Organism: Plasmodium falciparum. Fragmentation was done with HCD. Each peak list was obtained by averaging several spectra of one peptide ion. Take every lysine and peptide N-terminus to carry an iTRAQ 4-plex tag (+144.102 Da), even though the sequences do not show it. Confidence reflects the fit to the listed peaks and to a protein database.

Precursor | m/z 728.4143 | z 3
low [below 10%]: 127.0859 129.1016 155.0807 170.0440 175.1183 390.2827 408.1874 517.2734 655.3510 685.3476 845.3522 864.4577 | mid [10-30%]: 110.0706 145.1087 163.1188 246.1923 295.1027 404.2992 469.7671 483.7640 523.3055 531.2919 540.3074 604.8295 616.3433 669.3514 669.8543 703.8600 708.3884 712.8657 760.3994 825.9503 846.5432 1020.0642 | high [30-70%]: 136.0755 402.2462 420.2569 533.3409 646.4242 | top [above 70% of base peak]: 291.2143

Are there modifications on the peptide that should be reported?
Negative.

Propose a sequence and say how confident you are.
{"NYTGNKIEESILIEK": "99%"}

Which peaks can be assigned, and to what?
imm(Y) 136.0755, intact tag 145.1087, y1 291.2143, y2-H2O 402.2462, y2 420.2569, b6++ 483.7640, y3 533.3409, b7++ 540.3074, b8++ 604.8295, y4 646.4242, b9++ 669.3514, b9++ iso1 669.8543, b10-H2O++ 703.8600, b10++ 712.8657, b11-H2O++ 760.3994, b12++ 825.9503, y6 846.5432

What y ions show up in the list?
y1, y2, y3, y4 and y6.

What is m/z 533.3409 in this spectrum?
The identity of the m/z 533.3409 peak is y3: the last 3 residues (IEK), charge 1+.